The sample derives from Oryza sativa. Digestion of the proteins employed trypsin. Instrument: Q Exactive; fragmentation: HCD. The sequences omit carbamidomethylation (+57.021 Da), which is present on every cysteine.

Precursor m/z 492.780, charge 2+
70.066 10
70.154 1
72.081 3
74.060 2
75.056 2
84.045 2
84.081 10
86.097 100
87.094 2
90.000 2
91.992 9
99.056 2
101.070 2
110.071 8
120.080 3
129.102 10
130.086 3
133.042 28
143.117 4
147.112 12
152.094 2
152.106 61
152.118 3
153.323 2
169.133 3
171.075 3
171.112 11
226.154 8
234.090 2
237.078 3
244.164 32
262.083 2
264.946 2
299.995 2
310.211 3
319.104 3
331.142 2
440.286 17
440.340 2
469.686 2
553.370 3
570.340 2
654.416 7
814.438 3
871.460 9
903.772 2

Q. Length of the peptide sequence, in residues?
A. Peptide length = 8 residues.

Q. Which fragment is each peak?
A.
147.112: y1 +K
244.164: y2 +P
440.286: y3 +K[Crotonyl]
553.370: y4 +I
654.416: y5 +T
814.438: y6 +C
871.460: y7 +G
171.112: b2 +LG
331.142: b3 +C
129.102: y1-H2O
130.086: y1-NH3
226.154: y2-H2O
143.117: a2
234.090: int CT-CO
262.083: int CT
310.211: int IK[Crotonyl]
319.104: int GCT
70.066: imm. P
74.060: imm. T
84.081: imm. K-NH3
86.097: imm. L/I
133.042: imm. C(cam)

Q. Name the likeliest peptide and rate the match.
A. LGCTIK[Crotonyl]PK
Match confidence: high, 90%

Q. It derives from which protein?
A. Ribulose bisphosphate carboxylase large chain (rbcL, P0C512), residues 170 to 177 (other genes whose proteins hold it: 4).

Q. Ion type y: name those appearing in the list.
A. y1, y2, y3, y4, y5, y6 and y7.

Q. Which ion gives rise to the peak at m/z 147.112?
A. m/z 147.112 corresponds to y1, i.e. the last residue (K), charge 1+.